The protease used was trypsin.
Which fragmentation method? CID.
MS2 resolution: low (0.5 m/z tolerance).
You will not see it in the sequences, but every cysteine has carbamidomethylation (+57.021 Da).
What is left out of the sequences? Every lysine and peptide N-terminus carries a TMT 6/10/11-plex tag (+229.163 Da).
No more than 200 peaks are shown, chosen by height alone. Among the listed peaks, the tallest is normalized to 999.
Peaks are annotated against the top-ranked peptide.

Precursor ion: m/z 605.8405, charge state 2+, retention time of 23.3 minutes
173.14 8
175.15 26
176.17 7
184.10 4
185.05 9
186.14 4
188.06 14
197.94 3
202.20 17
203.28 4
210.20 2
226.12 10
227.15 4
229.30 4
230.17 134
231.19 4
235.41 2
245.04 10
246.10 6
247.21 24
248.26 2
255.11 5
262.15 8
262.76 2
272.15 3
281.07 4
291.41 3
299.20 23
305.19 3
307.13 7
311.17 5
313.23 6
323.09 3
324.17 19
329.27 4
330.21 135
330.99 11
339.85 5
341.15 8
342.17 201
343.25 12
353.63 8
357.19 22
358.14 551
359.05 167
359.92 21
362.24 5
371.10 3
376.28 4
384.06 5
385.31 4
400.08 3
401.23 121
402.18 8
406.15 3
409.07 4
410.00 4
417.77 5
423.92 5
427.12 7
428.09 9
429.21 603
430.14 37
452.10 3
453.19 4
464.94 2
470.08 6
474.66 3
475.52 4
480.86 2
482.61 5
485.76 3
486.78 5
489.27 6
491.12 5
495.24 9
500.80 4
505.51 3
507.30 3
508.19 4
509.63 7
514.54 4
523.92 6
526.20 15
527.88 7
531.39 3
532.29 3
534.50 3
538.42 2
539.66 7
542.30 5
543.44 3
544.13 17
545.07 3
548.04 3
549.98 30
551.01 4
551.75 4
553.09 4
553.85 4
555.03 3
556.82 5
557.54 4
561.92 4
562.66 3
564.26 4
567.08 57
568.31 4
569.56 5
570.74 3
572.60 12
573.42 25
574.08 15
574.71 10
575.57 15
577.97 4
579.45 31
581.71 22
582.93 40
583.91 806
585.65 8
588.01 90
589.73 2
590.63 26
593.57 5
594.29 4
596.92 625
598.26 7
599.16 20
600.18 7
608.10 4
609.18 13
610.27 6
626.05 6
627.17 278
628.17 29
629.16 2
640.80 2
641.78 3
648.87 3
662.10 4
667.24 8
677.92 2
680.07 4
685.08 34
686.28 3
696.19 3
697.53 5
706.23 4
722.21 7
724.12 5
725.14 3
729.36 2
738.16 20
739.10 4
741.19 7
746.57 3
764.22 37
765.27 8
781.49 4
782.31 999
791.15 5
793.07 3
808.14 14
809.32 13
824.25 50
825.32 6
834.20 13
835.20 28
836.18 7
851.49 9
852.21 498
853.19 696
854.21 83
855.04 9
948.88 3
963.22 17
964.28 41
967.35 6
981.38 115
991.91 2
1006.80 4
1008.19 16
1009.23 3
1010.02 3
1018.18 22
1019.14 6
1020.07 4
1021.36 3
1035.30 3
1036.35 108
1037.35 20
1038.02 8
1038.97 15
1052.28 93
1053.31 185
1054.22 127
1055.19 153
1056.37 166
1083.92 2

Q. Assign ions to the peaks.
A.
175.15 y1
330.21 a1
358.14 b1
401.23 a2
429.21 b2
430.14 b2 13C
567.08 y5-17
583.91 y5
596.92 prec-18^2
599.16 a4
627.17 b4
628.17 b4 13C
685.08 y6
764.22 y7-18
765.27 y7-18 13C
782.31 y7
824.25 a6
852.21 b6
853.19 y8
854.21 y8 13C
1036.35 b8
1037.35 b8 13C

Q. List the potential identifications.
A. QAPTPQPSR
Assignment confidence: high, 98%

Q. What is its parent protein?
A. Protein CUSTOS (Custos, Q3UY34), residues 55 to 63; the same sequence is also encoded elsewhere (other genes: 1).